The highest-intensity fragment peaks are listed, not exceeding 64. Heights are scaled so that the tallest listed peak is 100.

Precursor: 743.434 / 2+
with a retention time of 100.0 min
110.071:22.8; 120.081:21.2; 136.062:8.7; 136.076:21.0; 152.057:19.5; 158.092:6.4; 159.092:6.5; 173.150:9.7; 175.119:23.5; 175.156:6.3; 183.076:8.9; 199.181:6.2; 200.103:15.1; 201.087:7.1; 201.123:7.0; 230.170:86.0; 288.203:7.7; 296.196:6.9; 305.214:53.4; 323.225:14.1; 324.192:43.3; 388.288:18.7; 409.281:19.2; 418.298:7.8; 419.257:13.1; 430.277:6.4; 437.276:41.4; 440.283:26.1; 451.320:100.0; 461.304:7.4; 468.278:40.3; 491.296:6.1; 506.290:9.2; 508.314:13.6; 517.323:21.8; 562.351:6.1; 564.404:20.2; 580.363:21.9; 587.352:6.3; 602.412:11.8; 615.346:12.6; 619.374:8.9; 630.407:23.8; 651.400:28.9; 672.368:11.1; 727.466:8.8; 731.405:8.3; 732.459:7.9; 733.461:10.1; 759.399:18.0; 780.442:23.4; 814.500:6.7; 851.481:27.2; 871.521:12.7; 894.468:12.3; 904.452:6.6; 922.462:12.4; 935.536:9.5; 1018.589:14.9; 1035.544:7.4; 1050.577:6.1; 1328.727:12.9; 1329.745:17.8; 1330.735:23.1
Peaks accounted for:
451.32 → y1 +K(+304.21)
564.40 → y2 +L
727.47 → y3 +Y
814.50 → y4 +S
871.52 → y5 +G
1018.59 → y6 +F
468.28 → b1 +(+304.21)-Y
615.35 → b2 +F
672.37 → b3 +G
759.40 → b4 +S
922.46 → b5 +Y
1035.54 → b6 +L
904.45 → b5-18
440.28 → a1
587.35 → a2
731.41 → a4
894.47 → a5
120.08 → imm(F)
136.08 → imm(Y)
305.21 → tag ion
Proposed peptide: (+304.21)-YFGSYLK(+304.21)
ID confidence: 0.99
Not ruled out: -
PTMs: a TMTpro tag on the N-terminus and a TMTpro tag on K7
Calculated monoisotopic mass: 1484.8524 Da
Matched intensity: 37%
Cleavages seen: 6 of 6
Observed mass: 1484.853 Da
Stretches of unproven order: none

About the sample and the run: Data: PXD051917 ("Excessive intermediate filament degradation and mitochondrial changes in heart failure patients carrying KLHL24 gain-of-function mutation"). The sample analysed here came from Homo sapiens. Digestion: trypsin. Setup: Orbitrap Exploris 480, HCD.